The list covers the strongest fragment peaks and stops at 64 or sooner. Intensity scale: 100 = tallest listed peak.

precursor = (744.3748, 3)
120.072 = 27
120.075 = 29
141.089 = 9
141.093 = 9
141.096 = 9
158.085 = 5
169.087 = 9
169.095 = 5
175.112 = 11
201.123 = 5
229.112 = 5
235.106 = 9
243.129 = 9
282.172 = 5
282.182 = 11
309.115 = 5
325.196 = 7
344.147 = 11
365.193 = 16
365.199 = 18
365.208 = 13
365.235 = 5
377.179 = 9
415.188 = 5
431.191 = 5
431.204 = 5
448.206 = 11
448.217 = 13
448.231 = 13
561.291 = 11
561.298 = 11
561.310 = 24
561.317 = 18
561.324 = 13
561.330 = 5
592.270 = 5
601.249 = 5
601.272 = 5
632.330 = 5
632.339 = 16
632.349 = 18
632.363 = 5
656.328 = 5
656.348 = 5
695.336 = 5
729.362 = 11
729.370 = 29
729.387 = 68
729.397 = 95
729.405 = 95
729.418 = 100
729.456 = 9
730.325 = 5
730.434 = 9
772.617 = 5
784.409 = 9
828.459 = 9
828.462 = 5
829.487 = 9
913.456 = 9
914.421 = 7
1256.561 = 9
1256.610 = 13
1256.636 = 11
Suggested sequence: AAVGDLEGAELDDFVPALASDR, probability 0.90
PTMs: none; Formula: C96H151N25O36; Calculated mass: 2230.0754 Da; Precursor mass error: +12.2 ppm; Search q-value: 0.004; Protein's organism: Chlamydomonas reinhardtii
Peak identities: y3 at 377.179, y4 at 448.217, y5 at 561.298, y6 at 632.339, y7 at 729.387, y7++ at 365.199, y8 at 828.459, b7 at 656.328, b13 at 1256.561, y4-NH3 at 431.191, b8-H2O at 695.336

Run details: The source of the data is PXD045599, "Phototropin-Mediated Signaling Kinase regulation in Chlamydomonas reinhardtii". Material from Chlamydomonas reinhardtii was analysed. Digestion was done with trypsin. The data come from TripleTOF 5600.